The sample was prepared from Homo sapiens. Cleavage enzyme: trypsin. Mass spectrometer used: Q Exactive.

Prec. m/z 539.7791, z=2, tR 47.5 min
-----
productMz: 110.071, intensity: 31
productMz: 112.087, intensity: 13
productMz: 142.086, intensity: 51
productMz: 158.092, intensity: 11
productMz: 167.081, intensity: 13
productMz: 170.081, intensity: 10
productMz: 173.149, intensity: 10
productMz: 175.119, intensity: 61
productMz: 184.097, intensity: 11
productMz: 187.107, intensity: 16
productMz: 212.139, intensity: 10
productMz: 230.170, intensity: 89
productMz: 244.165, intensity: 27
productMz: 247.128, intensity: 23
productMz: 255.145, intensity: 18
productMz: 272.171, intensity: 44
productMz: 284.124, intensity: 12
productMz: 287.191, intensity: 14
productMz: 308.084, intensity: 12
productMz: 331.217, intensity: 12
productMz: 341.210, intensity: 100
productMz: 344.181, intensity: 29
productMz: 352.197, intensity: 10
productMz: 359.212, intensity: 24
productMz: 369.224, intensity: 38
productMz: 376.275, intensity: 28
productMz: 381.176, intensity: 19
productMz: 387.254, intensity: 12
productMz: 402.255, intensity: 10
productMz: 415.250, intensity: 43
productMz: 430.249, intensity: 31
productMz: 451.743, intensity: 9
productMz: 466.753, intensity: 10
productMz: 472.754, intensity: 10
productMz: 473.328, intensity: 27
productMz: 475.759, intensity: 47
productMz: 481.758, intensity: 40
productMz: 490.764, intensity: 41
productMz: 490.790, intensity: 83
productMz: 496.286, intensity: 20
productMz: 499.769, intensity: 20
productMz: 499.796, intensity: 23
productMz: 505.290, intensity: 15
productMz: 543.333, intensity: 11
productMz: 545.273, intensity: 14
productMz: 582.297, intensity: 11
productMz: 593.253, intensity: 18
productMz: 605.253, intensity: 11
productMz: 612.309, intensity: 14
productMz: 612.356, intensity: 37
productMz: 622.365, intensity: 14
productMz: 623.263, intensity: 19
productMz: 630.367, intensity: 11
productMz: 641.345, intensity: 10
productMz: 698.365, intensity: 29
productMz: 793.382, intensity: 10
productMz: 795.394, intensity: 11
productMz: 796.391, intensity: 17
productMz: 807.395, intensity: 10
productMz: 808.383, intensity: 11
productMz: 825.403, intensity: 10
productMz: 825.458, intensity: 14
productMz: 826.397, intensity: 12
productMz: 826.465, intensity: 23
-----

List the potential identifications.
* (+229.16)-EALS(+79.97)PPR	confident, 99%

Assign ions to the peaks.
ion	m/z
y1 +R	175.12
y2 +P	272.17
y3 +P	369.22
b1 +(+229.16)-E	359.21
b2 +A	430.25
b3 +L	543.33
y1-NH3	158.09
y2-NH3	255.15
y3-NH3	352.20
y6-H3PO4	622.37
b4-H3PO4	612.36
a1	331.22
a2	402.26
precursor-H3PO4++	490.79
imm R-NH3	112.09
tag ion	230.17

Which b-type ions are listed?
b1, b2 and b3.

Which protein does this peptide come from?
Methyl-CpG-binding domain protein 4 (MBD4, O95243), residues 425 to 431.

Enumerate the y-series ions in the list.
y1, y2 and y3.

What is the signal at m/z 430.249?
The signal at m/z 430.249 is annotated b2: the first 2 residues (EA), charge 1+.